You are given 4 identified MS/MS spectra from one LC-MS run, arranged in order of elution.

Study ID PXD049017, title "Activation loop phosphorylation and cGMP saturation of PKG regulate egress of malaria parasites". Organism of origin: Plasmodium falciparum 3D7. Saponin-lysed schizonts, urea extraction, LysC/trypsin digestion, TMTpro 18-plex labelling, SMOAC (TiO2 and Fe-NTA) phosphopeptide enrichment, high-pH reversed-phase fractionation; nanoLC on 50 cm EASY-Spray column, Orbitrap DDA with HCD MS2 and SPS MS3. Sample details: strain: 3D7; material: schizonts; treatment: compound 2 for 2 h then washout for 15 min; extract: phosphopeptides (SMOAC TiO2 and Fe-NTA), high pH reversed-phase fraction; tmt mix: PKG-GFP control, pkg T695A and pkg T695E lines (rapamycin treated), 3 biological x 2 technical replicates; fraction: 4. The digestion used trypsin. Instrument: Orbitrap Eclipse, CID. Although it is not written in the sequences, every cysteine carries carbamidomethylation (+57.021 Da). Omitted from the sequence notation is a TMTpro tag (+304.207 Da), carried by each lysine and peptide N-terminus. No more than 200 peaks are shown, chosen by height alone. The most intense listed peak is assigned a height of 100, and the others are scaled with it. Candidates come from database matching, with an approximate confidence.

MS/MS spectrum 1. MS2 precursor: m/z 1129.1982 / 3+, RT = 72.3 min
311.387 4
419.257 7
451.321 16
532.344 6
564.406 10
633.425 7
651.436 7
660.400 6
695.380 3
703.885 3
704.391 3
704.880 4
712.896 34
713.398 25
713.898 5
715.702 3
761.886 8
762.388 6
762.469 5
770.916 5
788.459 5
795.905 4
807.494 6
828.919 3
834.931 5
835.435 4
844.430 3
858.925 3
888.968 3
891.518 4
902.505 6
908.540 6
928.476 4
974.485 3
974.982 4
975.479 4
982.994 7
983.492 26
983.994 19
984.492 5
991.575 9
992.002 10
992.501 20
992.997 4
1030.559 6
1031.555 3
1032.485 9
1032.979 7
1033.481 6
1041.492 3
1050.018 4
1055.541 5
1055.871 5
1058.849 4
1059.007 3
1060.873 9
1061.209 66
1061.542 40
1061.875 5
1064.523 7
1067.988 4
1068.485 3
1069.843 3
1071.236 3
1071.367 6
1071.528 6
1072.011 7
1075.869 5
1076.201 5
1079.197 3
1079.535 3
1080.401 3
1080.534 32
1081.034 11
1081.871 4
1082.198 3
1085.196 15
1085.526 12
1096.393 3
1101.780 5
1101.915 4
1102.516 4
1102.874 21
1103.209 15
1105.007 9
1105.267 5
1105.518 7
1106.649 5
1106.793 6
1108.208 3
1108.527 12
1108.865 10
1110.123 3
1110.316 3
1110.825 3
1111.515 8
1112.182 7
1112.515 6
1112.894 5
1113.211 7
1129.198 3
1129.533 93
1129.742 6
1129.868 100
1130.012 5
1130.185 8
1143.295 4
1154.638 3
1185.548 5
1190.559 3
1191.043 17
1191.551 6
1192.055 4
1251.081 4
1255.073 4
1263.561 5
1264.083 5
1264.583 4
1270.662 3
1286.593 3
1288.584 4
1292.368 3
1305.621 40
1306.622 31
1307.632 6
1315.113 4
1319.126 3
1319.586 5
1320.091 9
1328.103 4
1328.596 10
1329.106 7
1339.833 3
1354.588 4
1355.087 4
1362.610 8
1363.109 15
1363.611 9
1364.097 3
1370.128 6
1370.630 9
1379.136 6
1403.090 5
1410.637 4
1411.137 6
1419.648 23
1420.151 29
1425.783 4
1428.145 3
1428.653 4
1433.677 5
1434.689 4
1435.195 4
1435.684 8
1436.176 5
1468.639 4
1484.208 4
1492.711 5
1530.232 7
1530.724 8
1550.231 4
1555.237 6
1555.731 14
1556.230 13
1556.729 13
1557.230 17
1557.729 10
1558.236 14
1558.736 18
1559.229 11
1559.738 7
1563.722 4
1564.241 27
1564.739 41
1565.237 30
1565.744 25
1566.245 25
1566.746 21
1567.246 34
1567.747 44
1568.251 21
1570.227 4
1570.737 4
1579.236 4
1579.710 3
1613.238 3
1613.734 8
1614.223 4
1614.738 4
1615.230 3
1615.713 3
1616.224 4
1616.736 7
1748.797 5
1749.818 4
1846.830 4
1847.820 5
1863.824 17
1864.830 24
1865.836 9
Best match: NIQQNQCDQWEDNRYT[+79.9663]QESIK [85%] / NIQQNQCDQWEDNRYTQES[+79.9663]IK [10%]
Chemical formula: C127[13C]14H220N37[15N]4O51PS
Precursor mass error: +1.1 ppm
Backbone bonds with an ion: 14 of 20
Species: Plasmodium falciparum
Precursor neutral mass: 3384.573 Da
Peaks accounted for, assuming the first: y1 +K = 451.321, y2 +I = 564.406, y3 +S = 651.436, y5 +QE = 908.540, y9++ = 761.886, b1 +N = 419.257, b2 +I = 532.344, b3 +Q = 660.400, b4 +Q = 788.459, b5 +N = 902.505, b6 +Q = 1030.559, b8 +CD = 1305.621, b9 +Q = 1433.677, b11 +WE = 1748.797, b12 +D = 1863.824, y3-H2O = 633.425, y4-H2O = 762.469, y5-NH3 = 891.518, y6-H3PO4 = 991.575, y7-H3PO4 = 1154.638, y9-H3PO4++ = 712.896, y11-H3PO4++ = 834.931, y13-H3PO4++ = 992.002, y18-H2O++ = 1354.588, b8-NH3 = 1288.584, b19-H3PO4++ = 1362.610, b19-NH3++ = 1403.090, p+++ = 1129.198, y9-H3PO4++ iso1 = 713.398, y9-H3PO4++ iso2 = 713.898, y9++ iso1 = 762.388, y11-H3PO4++ iso1 = 835.435, y13-H3PO4++ iso1 = 992.501, y13-H3PO4++ iso2 = 992.997, b6 iso1 = 1031.555, b8 iso1 = 1306.622, b8 iso2 = 1307.632, y18-H2O++ iso1 = 1355.087, b19-H3PO4++ iso1 = 1363.109, b19-H3PO4++ iso2 = 1363.611, b9 iso1 = 1434.689, b12 iso1 = 1864.830, b12 iso2 = 1865.836

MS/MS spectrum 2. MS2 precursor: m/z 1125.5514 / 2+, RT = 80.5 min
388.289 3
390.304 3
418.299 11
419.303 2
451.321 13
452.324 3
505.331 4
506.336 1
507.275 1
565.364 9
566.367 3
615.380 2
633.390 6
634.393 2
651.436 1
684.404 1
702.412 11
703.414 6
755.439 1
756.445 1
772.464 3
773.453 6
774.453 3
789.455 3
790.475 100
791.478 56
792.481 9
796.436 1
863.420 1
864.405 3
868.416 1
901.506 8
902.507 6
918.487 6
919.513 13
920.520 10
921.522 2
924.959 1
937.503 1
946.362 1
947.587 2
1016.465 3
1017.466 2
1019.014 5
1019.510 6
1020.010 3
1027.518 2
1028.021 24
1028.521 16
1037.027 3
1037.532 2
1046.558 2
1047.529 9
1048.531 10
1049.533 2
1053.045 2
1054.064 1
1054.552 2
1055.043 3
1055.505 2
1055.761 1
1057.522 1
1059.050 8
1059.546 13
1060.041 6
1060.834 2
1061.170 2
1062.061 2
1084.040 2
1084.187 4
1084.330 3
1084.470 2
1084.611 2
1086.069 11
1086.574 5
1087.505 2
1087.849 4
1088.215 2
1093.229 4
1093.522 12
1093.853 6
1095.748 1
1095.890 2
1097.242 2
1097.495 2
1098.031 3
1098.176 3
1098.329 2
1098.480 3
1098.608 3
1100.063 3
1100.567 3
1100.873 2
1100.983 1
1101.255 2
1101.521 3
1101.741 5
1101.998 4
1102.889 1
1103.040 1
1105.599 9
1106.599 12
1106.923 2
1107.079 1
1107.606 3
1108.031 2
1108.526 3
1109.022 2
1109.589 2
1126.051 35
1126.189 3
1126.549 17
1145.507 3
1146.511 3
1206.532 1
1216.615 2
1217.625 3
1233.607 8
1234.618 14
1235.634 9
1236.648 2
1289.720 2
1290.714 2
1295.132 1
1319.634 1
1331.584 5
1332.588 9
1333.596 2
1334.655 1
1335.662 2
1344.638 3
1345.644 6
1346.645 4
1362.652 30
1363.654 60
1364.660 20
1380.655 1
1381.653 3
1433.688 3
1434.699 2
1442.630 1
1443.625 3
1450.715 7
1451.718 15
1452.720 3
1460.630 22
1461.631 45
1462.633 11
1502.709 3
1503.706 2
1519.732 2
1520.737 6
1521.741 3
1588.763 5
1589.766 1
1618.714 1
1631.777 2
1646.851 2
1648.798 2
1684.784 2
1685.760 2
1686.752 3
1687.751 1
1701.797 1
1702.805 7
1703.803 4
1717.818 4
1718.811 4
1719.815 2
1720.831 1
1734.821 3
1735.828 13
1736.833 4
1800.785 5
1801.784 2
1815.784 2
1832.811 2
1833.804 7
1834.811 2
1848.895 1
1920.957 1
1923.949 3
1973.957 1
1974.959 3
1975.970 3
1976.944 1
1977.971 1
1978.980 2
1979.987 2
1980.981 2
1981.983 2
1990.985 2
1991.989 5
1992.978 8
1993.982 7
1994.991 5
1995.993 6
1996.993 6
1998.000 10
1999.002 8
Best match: ISQS[+79.9663]SEEWEPQNK [98%]
Chemical formula: C82[13C]14H151N20[15N]4O35P
Precursor mass error: +0.9 ppm
Backbone bonds with an ion: 10 of 12
Species: Plasmodium falciparum
Precursor neutral mass: 2249.088 Da
Peaks accounted for: y1 +K = 451.321, y2 +N = 565.364, y4 +PQ = 790.475, y5 +E = 919.513, y6 +W = 1105.599, y9 +SEE = 1450.715, y12 +SQS[+79.9663] = 1832.811, b1 +I = 418.299, b2 +S = 505.331, b3 +Q = 633.390, b6 +S[+79.9663]SE = 1016.465, b7 +E = 1145.507, b8 +W = 1331.584, b9 +E = 1460.630, y4-H2O = 772.464, y4-NH3 = 773.453, y5-H2O = 901.506, y7-NH3 = 1217.625, y9-NH3 = 1433.688, y10-H3PO4 = 1519.732, y12-H3PO4 = 1734.821, y12-NH3 = 1815.784, b3-H2O = 615.380, b4-H3PO4 = 702.412, b6-H3PO4 = 918.487, b7-H3PO4 = 1047.529, b8-H3PO4 = 1233.607, b9-H3PO4 = 1362.652, b9-H2O = 1442.630, b12-H3PO4 = 1701.797, a1 = 390.304, b1 iso1 = 419.303, y1 iso1 = 452.324, b2 iso1 = 506.336, y2 iso1 = 566.367, b3 iso1 = 634.393, b4-H3PO4 iso1 = 703.414, y4-NH3 iso1 = 774.453, y4 iso1 = 791.478, y4 iso2 = 792.481, y5-H2O iso1 = 902.507, y5 iso1 = 920.520, y5 iso2 = 921.522, b6 iso1 = 1017.466, b7-H3PO4 iso1 = 1048.531, b7-H3PO4 iso2 = 1049.533, y6 iso1 = 1106.599, y6 iso2 = 1107.606, b7 iso1 = 1146.511, y9-NH3 iso1 = 1434.699

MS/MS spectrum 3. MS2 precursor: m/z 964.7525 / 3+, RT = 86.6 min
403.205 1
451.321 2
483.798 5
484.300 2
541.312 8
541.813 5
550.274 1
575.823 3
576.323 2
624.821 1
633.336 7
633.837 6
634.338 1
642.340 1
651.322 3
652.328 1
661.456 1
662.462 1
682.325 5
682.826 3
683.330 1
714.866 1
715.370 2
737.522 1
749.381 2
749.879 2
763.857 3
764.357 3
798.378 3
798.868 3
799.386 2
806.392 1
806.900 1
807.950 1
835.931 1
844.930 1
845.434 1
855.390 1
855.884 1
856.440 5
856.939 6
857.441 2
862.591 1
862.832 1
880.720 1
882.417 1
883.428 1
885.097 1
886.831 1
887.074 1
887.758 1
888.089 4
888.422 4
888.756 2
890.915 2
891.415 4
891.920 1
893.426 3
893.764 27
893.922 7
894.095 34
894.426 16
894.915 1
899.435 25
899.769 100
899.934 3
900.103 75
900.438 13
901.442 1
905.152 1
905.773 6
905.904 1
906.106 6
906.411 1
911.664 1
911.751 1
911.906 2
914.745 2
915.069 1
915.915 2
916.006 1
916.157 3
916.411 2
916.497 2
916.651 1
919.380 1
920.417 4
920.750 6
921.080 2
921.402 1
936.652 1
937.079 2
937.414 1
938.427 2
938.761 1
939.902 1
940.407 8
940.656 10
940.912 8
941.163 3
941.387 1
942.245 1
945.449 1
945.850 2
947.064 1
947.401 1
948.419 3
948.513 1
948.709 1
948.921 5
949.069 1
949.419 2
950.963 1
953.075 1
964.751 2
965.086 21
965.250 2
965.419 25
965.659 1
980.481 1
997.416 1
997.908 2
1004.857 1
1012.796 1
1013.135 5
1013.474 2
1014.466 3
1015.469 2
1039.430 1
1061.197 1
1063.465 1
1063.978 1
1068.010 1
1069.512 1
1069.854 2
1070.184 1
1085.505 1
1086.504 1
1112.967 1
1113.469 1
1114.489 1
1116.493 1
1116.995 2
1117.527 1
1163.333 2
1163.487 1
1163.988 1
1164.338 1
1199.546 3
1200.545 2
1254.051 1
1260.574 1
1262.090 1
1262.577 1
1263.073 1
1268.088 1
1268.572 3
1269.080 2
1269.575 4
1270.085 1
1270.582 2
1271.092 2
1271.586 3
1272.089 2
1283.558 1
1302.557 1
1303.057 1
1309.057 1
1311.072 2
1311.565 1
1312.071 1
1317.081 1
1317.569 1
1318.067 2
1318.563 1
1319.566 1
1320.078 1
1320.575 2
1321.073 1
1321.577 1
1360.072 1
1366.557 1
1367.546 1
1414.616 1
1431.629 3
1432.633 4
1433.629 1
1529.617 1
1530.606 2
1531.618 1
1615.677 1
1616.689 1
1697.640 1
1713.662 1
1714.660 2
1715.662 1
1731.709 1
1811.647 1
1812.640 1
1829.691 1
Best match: KNDDS[+79.9663]DYS[+79.9663]NADTFTFNNR [99%]
Chemical formula: C104[13C]14H178N28[15N]4O48P2
Precursor mass error: +2.0 ppm
Backbone bonds with an ion: 13 of 17
Species: Plasmodium falciparum
Precursor neutral mass: 2891.236 Da
Peaks accounted for: y3 +NNR = 403.205, y4 +F = 550.274, y5 +T = 651.322, y7 +TF = 899.435, y8 +D = 1014.466, y9 +A = 1085.505, y10 +N = 1199.546, y11 +S[+79.9663] = 1366.557, y12 +Y = 1529.617, y14 +S[+79.9663]D = 1811.647, b1 +K = 737.522, b3++ +ND = 483.798, b4++ +D = 541.312, b6++ +S[+79.9663]D = 682.325, b7++ +Y = 763.857, b10++ +S[+79.9663]NA = 939.902, b11++ +D = 997.416, b16++ = 1302.557, y7-NH3 = 882.417, y11-H3PO4 = 1268.572, y12-H3PO4 = 1431.629, y14-H3PO4 = 1713.662, b5-H3PO4++ = 575.823, b6-H3PO4++ = 633.336, b7-H3PO4++ = 714.866, b9-H3PO4++ = 855.390, b10-H3PO4++ = 890.915, b11-H3PO4++ = 948.419, b12-NH3++ = 1039.430, b14-NH3++ = 1163.487, p+++ = 964.751, b3++ iso1 = 484.300, b4++ iso1 = 541.813, b5-H3PO4++ iso1 = 576.323, b6-H3PO4++ iso1 = 633.837, b6-H3PO4++ iso2 = 634.338, y5 iso1 = 652.328, b6++ iso1 = 682.826, b6++ iso2 = 683.330, b7-H3PO4++ iso1 = 715.370, b7++ iso1 = 764.357, y7-NH3 iso1 = 883.428, b10-H3PO4++ iso1 = 891.415, b10-H3PO4++ iso2 = 891.920, b11-H3PO4++ iso1 = 948.921, b11-H3PO4++ iso2 = 949.419, y8 iso1 = 1015.469, y9 iso1 = 1086.504, b14-NH3++ iso1 = 1163.988, y10 iso1 = 1200.545, y11-H3PO4 iso1 = 1269.575, y11-H3PO4 iso2 = 1270.582, y11-H3PO4 iso3 = 1271.586, b16++ iso1 = 1303.057, y12-H3PO4 iso1 = 1432.633, y12-H3PO4 iso2 = 1433.629, y14-H3PO4 iso1 = 1714.660, y14-H3PO4 iso2 = 1715.662, y14 iso1 = 1812.640

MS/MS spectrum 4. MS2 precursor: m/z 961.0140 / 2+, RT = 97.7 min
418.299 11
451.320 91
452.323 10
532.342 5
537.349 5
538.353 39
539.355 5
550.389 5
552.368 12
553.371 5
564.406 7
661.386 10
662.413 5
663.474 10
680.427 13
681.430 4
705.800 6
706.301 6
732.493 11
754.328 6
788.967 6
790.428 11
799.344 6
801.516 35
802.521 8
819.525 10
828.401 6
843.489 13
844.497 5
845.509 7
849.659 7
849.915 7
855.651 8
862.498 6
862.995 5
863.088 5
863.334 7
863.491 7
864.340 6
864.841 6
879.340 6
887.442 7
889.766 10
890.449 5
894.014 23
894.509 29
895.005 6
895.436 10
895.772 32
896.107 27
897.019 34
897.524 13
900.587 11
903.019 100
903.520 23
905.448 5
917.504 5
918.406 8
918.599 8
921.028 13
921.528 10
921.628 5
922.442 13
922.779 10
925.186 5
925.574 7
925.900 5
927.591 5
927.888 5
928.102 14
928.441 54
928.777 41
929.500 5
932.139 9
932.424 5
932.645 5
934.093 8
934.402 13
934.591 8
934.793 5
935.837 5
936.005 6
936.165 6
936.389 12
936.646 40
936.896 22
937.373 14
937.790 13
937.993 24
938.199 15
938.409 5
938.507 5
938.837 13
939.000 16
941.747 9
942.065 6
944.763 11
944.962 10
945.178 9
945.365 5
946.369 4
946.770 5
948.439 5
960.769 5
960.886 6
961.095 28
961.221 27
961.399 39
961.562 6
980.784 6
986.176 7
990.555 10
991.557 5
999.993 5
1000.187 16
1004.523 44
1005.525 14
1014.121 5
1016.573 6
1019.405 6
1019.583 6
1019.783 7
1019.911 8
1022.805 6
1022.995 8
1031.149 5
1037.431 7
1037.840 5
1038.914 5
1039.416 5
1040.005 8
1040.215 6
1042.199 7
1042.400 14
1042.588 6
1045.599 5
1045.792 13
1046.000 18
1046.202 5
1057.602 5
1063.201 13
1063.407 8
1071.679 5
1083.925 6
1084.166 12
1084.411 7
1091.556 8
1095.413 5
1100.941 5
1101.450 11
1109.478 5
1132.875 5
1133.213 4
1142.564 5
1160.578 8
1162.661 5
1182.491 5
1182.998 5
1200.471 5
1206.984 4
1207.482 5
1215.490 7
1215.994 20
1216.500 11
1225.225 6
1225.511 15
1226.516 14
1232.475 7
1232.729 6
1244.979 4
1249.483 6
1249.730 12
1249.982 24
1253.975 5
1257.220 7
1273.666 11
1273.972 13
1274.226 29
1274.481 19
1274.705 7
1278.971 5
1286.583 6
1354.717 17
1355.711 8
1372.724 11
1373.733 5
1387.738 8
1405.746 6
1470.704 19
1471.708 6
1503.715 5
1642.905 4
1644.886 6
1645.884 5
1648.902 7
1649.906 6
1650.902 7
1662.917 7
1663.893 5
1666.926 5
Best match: LNEEDVSS[+79.9663]LVK [98%]
Chemical formula: C68[13C]14H140N15[15N]4O30P
Precursor mass error: +1.7 ppm
Backbone bonds with an ion: 10 of 10
Species: Plasmodium falciparum
Precursor neutral mass: 1920.013 Da
Peaks accounted for: y1 +K = 451.320, y2 +V = 550.389, y3 +L = 663.474, y5 +SS[+79.9663] = 917.504, y6 +V = 1016.573, y10 = 1503.715, b1 +L = 418.299, b2 +N = 532.342, b3 +E = 661.386, b4 +E = 790.428, b5 +D = 905.448, b6 +V = 1004.523, b7 +S = 1091.556, b10 +S[+79.9663]LV = 1470.704, y4-H3PO4 = 732.493, y5-H3PO4 = 819.525, y6-H3PO4 = 918.599, y8-H3PO4 = 1162.661, y10-H3PO4 = 1405.746, b5-H2O = 887.442, b8-H3PO4 = 1160.578, b9-H3PO4 = 1273.666, b10-H3PO4 = 1372.724, y1 iso1 = 452.323, b6 iso1 = 1005.525, b10-H3PO4 iso1 = 1373.733, b10 iso1 = 1471.708